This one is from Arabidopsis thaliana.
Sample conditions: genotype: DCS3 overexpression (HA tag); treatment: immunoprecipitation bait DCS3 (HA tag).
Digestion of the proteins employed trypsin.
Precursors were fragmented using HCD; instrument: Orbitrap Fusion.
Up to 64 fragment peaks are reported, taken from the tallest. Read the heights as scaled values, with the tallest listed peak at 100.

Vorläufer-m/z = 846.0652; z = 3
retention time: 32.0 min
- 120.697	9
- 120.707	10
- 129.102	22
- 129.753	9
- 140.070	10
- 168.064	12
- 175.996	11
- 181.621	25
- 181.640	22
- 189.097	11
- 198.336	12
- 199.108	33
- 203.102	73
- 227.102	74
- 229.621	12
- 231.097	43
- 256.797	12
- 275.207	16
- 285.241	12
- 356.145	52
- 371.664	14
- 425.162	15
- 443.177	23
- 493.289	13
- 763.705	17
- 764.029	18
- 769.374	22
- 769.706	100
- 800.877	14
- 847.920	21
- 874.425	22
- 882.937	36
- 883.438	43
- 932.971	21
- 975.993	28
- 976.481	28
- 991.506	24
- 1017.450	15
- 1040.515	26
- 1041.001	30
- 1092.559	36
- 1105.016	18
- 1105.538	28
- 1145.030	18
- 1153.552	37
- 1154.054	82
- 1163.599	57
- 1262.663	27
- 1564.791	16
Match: TEPEESVAESSQVATSNKEEEKK
Confidence: 0.99
Elemental formula: C103H170N28O46 | Precursor error: -3.4 ppm | Share of listed intensity explained: 54% | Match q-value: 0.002 | Observed mass: 2535.174 Da | Stretches of unproven order: T1-E2, S6-V7, A8-E9, S10-Q12, S16-E21
Ion assignments: 1154.05 -> y21^2 M+1; 203.10 -> a2; 1163.60 -> y10; 356.15 -> internal EPE; 231.10 -> b2; 883.44 -> y16^2 M+1; 1153.55 -> y21^2; 1092.56 -> y9; 882.94 -> y16^2; 975.99 -> y18^2; 1262.66 -> y11; 1040.52 -> y19^2; 991.51 -> y8; 443.18 -> internal PEES; 769.37 -> y21^3; 874.43 -> y16-17^2; 129.10 -> y1-18; 1105.02 -> y20^2; 1145.03 -> y21-17^2; 1564.79 -> y14; 275.21 -> y2